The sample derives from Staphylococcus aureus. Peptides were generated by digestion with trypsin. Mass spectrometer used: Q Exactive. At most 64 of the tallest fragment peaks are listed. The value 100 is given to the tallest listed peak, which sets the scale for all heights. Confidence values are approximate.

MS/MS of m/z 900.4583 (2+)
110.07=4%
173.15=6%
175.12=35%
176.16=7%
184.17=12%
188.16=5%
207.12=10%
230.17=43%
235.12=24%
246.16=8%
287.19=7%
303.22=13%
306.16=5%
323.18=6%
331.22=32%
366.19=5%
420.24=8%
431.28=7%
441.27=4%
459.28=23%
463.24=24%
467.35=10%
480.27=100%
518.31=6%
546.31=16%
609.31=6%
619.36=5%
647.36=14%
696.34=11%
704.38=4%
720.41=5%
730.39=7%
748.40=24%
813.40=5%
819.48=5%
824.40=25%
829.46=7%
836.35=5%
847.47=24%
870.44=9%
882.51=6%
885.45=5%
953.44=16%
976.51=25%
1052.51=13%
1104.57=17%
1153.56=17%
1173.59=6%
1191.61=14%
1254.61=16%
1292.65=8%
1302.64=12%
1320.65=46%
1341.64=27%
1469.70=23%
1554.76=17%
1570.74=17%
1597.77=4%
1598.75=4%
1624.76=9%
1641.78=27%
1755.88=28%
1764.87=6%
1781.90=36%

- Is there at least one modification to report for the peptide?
  Yes. On the peptide: a TMT 6/10/11-plex tag on the N-terminus.

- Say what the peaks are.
  175.12 → y(1)
246.16 → y(2)
480.27 → y(4)
609.31 → y(5)
696.34 → y(6)
824.40 → y(7)
953.44 → y(8)
1052.51 → y(9)
1153.56 → y(10)
1254.61 → y(11)
1341.64 → y(12)
1469.70 → y(13)
331.22 → b(1)
459.28 → b(2)
546.31 → b(3)
647.36 → b(4)
748.40 → b(5)
847.47 → b(6)
976.51 → b(7)
1104.57 → b(8)
1191.61 → b(9)
1320.65 → b(10)
1554.76 → b(12)
813.40 → b(13)++
366.19 → y(3)-NH3
463.24 → y(4)-NH3
441.27 → b(2)-H2O
730.39 → b(5)-H2O
829.46 → b(6)-H2O
1173.59 → b(9)-H2O
1302.64 → b(10)-H2O
303.22 → a(1)
431.28 → a(2)
518.31 → a(3)
619.36 → a(4)
720.41 → a(5)
819.48 → a(6)
1292.65 → a(10)
207.12 → int. PH-CO
235.12 → int. PH
306.16 → int. PHA
110.07 → imm H
230.17 → whole tag

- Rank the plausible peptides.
  [+229.1629]-TQSTTVEQSEPHAR
Conf.: very strong, 99%
Other possibilities: none found